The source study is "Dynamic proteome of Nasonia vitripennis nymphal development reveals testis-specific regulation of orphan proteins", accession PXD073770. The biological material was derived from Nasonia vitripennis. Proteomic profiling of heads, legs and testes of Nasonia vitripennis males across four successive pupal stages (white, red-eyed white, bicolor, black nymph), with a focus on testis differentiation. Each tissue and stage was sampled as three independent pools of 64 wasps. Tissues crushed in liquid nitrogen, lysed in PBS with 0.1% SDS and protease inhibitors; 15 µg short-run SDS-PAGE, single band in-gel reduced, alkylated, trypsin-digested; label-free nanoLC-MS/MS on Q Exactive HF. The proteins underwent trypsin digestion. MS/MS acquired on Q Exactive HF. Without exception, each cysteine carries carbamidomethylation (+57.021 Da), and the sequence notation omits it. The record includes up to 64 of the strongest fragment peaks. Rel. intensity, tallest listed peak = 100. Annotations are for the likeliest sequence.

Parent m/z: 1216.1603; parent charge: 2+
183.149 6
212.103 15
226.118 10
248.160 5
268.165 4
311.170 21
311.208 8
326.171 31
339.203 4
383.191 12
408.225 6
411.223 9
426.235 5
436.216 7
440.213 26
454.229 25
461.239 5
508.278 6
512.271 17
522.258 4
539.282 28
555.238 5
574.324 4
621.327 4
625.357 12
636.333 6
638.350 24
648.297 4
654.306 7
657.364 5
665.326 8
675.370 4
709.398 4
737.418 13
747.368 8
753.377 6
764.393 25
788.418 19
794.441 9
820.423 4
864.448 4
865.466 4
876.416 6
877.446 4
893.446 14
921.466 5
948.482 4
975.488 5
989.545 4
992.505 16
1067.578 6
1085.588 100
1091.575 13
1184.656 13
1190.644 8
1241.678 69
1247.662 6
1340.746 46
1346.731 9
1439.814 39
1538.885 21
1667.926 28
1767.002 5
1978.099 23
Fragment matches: 248.160: y2, 411.223: y3, 512.271: y4, 625.357: y5, 788.418: y6, 1085.588: y9, 1184.656: y10, 1241.678: y11, 1340.746: y12, 1439.814: y13, 1538.885: y14, 1667.926: y15, 1767.002: y16, 1978.099: y18, 989.545: y18++, 226.118: b3, 339.203: b4, 454.229: b5, 665.326: b7, 764.393: b8, 992.505: b10, 1091.575: b11, 1190.644: b12, 1247.662: b13, 1346.731: b14, 1067.578: y9-H2O, 436.216: b5-H2O, 648.297: b7-NH3, 747.368: b8-NH3, 876.416: b9-NH3, 311.208: a4, 426.235: a5, 212.103: int PN, 268.165: int GPL, 311.170: int PNV, 326.171: int PLD, 383.191: int GPLD, 440.213: int LDPN, 461.239: int PSIY, 539.282: int PNVEV, 574.324: int PSIYL, 636.333: int PLDPNV, 638.350: int PNVEVV, 675.370: int PSIYLT
Sequences that fit:
1. AGPLDPNVEVVVGVPSIYLTYTK (high)
Modified residues: none; Precursor error: +0.6 ppm; Source protein: Triosephosphate isomerase (100114064, A0A7M7IUE0); Location: 29-51; Species: Nasonia vitripennis; Order not shown by the fragments: A1-P3, P6-N7, P15-I17, T22-K23